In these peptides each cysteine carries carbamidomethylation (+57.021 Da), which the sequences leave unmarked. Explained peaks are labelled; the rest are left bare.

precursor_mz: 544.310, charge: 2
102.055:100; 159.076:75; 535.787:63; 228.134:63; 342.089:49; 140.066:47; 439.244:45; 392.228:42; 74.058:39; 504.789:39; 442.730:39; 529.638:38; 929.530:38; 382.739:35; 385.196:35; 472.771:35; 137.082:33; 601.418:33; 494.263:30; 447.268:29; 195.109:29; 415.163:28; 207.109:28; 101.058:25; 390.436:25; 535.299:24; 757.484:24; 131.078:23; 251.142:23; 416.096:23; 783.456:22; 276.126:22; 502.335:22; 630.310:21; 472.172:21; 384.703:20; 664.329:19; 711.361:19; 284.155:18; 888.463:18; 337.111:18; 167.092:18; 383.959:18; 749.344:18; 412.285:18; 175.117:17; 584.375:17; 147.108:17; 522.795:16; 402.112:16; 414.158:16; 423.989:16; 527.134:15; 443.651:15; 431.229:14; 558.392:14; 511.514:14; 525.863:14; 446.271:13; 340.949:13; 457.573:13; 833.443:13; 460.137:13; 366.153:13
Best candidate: no peptide assigned

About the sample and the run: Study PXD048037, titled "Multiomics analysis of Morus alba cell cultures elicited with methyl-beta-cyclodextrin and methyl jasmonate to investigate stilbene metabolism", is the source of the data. Sample species: Morus alba. Sample details: material: suspension culture cells; extract: total protein, phenol extraction, tryptic digest. Proteins were cut into peptides with trypsin. Recorded with CID fragmentation (instrument: 6550 iFunnel Q-TOF LC/MS).